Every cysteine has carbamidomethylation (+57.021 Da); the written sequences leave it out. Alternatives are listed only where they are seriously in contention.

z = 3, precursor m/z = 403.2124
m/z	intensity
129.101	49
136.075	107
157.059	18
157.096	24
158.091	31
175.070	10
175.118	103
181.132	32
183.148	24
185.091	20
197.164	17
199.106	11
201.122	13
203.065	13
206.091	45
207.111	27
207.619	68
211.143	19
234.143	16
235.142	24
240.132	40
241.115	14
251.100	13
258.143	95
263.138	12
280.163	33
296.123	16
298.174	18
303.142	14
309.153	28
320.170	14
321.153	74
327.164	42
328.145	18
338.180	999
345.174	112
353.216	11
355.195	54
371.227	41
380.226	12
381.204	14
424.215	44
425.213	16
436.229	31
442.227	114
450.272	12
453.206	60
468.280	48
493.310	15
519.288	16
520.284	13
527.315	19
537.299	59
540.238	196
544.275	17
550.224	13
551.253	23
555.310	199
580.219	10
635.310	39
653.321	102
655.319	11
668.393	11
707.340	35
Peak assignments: 175.12 y(1); 338.18 y(2); 453.21 y(3); 540.24 y(4); 653.32 y(5); 327.16 y(5)++; 258.14 b(2); 345.17 b(3); 442.23 b(4); 555.31 b(5); 668.39 b(6); 158.09 y(1)-NH3; 320.17 y(2)-H2O; 321.15 y(2)-NH3; 635.31 y(5)-H2O; 240.13 b(2)-H2O; 241.12 b(2)-NH3; 328.15 b(3)-NH3; 424.22 b(4)-H2O; 537.30 b(5)-H2O; 527.32 a(5); 157.10 internal-SP-CO; 175.07 internal-SD-CO; 183.15 internal-PL-CO; 185.09 internal-SP; 201.12 internal-LS; 203.07 internal-SD; 211.14 internal-PL; 280.16 internal-SPL-H2O; 298.17 internal-SPL; 136.08 imm Y
Suggested sequence: KESPLLSDYR, 99%
Modifications: none
Formula: C53H86N14O18
Explained intensity: 77%
Neutral mass: 1206.615 Da
Residues the ladder does not order: K1-E2

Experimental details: Organism: Homo sapiens. The digest was prepared with trypsin. Fragmentation: HCD.